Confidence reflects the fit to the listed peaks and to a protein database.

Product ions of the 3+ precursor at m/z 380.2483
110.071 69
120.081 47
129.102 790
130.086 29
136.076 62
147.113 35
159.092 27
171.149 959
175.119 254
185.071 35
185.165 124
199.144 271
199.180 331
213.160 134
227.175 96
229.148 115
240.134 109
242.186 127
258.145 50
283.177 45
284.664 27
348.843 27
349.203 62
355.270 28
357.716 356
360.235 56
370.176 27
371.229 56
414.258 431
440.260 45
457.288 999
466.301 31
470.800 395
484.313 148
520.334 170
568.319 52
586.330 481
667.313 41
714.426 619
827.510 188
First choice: VVLLKEPGKR, probability 99%
Molecular formula: C52H95N15O13
Monoisotopic mass: 1137.7234 Da
Precursor error: -0.3 ppm
Bond coverage: 8 of 9
Matched peaks:
175.12: y1 +R
360.24: y3 +GK
457.29: y4 +P
229.15: y4++
586.33: y5 +E
714.43: y6 +K
357.72: y6++
827.51: y7 +L
414.26: y7++
470.80: y8++ +L
520.33: y9++ +V
199.14: b2 +VV
440.26: y4-NH3
568.32: y5-H2O
284.66: y5-H2O++
349.20: y6-NH3++
171.15: a2
185.17: internal-VL-CO
199.18: internal-LL-CO
213.16: internal-VL
227.18: internal-LL
240.13: internal-KE-H2O
242.19: internal-LK
258.15: internal-KE
283.18: internal-PGK
355.27: internal-LLK
371.23: internal-LKE
484.31: internal-LLKE

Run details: Digestion was done with trypsin. The peptides were measured on Q Exactive HF-X.